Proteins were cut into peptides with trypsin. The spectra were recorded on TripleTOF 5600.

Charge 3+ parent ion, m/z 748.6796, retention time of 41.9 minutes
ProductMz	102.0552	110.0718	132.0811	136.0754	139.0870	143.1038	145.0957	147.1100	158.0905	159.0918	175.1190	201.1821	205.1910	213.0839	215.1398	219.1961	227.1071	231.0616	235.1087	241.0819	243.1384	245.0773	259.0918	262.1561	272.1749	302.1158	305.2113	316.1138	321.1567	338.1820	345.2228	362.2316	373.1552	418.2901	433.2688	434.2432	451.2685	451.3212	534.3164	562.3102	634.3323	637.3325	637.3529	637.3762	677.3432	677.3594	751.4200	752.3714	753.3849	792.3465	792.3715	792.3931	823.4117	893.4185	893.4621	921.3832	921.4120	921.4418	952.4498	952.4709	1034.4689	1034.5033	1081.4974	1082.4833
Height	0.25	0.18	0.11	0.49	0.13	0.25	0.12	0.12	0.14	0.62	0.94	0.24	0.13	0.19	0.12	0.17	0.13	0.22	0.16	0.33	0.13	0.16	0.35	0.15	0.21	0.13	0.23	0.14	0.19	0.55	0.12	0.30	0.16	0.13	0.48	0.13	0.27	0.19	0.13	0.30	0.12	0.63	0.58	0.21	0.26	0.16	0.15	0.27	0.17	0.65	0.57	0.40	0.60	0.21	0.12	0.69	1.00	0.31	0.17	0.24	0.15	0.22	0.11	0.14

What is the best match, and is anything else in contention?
{"[+304.2054]-GAEDDELEEEADWIYR": 0.99}

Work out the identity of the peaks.
  102.0552 Imm-E
  136.0754 Imm-Y
  158.0905 y1-NH3
  159.0918 Imm-W
  175.1190 y1
  231.0616 internal-DD
  241.0819 internal-EE-H2O
  245.0773 internal-ED
  259.0918 internal-EE
  302.1158 internal-DW
  305.2113 intact tag
  316.1138 internal-AED
  321.1567 y2-NH3
  338.1820 y2
  362.2316 b1
  433.2688 b2
  434.2432 y3-NH3
  451.2685 y3
  534.3164 a3
  562.3102 b3
  637.3529 y4
  677.3432 b4
  752.3714 y5
  792.3715 b5
  823.4117 y6
  893.4185 a6
  921.4120 b6
  952.4498 y7
  1034.5033 b7
  1081.4974 y8

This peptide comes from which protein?
Transcription elongation factor spt6 (SUPT6H, A0ABI7ZA67), residues 305 to 320.

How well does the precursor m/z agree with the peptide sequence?
Calculated m/z: 748.6797; error: -0.1 ppm.

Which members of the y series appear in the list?
y1, y2, y3, y4, y5, y6, y7 and y8.